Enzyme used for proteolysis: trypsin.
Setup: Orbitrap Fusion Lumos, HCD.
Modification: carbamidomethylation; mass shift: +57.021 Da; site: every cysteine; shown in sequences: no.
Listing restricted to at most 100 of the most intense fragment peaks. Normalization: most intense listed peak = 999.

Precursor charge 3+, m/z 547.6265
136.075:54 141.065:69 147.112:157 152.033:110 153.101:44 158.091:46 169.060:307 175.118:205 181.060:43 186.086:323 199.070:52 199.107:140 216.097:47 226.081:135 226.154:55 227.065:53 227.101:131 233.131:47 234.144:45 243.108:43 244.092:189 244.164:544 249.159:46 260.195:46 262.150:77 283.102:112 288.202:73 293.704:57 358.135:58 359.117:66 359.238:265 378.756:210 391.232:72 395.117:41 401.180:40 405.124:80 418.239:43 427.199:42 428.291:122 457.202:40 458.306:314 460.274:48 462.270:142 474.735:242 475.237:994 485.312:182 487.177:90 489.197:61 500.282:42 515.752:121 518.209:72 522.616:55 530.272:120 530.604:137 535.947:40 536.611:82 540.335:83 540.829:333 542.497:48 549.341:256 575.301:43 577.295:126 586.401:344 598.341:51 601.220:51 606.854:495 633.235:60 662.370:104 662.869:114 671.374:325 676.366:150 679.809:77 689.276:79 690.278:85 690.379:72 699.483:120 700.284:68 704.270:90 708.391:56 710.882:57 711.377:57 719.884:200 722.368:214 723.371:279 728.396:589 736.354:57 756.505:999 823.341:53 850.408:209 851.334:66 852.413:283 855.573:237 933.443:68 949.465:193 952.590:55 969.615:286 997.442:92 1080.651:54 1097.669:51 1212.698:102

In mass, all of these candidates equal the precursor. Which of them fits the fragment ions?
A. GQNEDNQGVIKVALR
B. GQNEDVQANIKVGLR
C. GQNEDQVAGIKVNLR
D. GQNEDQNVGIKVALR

Which one? D, GQNEDQNVGIKVALR. Matching b and y ions: 16 for A, 9 for B, 11 for C and 20 for D.

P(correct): 99%
Ions assigned: 175.118 (y1) | 288.202 (y2) | 359.238 (y3) | 458.306 (y4) | 586.401 (y5) | 293.704 (y5++) | 699.483 (y6) | 756.505 (y7) | 378.756 (y7++) | 855.573 (y8) | 428.291 (y8++) | 969.615 (y9) | 485.312 (y9++) | 1097.669 (y10) | 549.341 (y10++) | 1212.698 (y11) | 606.854 (y11++) | 671.374 (y12++) | 728.396 (y13++) | 186.086 (b2) | 952.590 (y9-NH3) | 1080.651 (y10-NH3) | 540.829 (y10-NH3++) | 598.341 (y11-NH3++) | 662.370 (y12-H2O++) | 719.884 (y13-NH3++) | 169.060 (b2-NH3) | 283.102 (b3-NH3) | 158.091 (a2) | 216.097 (int. NE-CO) | 226.081 (int. NE-H2O) | 243.108 (int. QN) | 244.092 (int. NE) | 358.135 (int. DQN) | 359.117 (int. NED) | 457.202 (int. DQNV) | 487.177 (int. QNED) | 662.869 (y12-H2O++ M+1)